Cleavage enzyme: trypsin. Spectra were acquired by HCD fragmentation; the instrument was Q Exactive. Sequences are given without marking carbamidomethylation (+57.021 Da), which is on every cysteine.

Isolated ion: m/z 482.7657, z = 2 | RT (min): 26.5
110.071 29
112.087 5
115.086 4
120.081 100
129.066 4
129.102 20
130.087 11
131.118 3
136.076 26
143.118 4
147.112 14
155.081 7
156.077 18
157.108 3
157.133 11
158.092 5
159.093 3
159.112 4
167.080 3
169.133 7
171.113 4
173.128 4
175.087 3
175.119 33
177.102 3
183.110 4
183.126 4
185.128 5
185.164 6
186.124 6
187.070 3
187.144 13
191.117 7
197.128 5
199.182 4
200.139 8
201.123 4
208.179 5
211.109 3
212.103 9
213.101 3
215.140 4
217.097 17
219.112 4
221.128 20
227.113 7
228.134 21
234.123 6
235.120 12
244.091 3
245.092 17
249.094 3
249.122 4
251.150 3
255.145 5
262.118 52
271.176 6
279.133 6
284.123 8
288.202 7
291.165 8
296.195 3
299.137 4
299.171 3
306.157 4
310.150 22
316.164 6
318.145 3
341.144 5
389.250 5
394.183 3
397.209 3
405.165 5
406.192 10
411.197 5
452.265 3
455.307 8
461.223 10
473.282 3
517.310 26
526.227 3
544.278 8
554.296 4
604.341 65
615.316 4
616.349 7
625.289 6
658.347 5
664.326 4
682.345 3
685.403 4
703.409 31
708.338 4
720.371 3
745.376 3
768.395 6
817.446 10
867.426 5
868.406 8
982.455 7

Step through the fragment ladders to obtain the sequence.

With a charge of 2+, the precursor at m/z 482.7657 amounts to 963.517 Da as a neutral molecule.

y fragments, read from the C-terminus, starting with one water and one proton (19.018):
y1 175.119: +156.101 = R
y2 288.202: +113.083 = L/I
y3 389.250: +101.048 = T
y ion 517.310: +128.060 = a mass that would fit Q, or A + G
y ion 604.341: +87.031 = S
y ion 703.409: +99.068 = V
y ion 817.446: +114.037 = N
The last y ion falls 147.08 short of MH+, which corresponds to F

Combined: FNVS(128.060 Da)TLR. These steps give only the mass of each gap. Each L may be isoleucine.

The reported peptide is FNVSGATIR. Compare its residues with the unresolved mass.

GA accounts for the 128.060 gap (calc. 128.059).
The whole peptide comes to 963.514 Da, against 963.517 measured.

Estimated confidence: 99%
Ion assignments: 112.087 [imm. R-NH3] | 120.081 [imm. F] | 157.108 [y1-H2O+] | 158.092 [y1-NH3+] | 175.119 [y1+] | 234.123 [a2+] | 245.092 [b2-NH3+] | 262.118 [b2+] | 271.176 [y2-NH3+] | 288.202 [y2+] | 389.250 [y3+] | 517.310 [y5+] | 604.341 [y6+] | 685.403 [y7-H2O+] | 703.409 [y7+] | 817.446 [y8+]